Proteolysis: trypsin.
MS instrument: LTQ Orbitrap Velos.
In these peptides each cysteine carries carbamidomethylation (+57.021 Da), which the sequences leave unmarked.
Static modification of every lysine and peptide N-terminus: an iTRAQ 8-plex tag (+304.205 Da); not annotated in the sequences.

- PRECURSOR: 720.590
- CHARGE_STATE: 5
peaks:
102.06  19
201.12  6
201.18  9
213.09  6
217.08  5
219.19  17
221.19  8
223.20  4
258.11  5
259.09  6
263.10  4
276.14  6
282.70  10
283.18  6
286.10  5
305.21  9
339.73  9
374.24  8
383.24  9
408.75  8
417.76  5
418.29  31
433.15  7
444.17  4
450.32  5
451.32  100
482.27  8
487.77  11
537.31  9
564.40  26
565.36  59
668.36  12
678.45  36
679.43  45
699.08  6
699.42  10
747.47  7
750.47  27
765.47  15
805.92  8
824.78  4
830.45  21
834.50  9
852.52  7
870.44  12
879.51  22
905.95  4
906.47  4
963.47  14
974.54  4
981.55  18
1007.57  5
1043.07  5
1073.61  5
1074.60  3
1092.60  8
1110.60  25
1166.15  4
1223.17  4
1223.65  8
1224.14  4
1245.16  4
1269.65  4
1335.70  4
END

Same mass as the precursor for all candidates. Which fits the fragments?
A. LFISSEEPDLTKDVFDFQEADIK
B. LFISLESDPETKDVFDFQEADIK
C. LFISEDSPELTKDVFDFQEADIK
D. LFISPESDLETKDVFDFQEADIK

A

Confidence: 99%
Marked peaks: imm. E 102.06, internal IS 201.12, internal PD 213.09, internal SE 217.08, internal QE 258.11, internal EE 259.09, internal FD 263.10, internal FQ 276.14, y2^2+ 282.70, whole tag 305.21, b1 418.29, internal SSEE 433.15, internal QEAD 444.17, y1 451.32, y2 564.40, b2 565.36, b3 678.45, y3 679.43, b4-H2O 747.47, y4 750.47, b4 765.47, y16^3+ 830.45, b5-H2O 834.50, b5 852.52, y5 879.51, internal PDLTKD 974.54, b6 981.55, y6 1007.57, b7-H2O 1092.60, b7 1110.60, b16^2+ 1223.17, y16^2+ 1245.16, y8 1269.65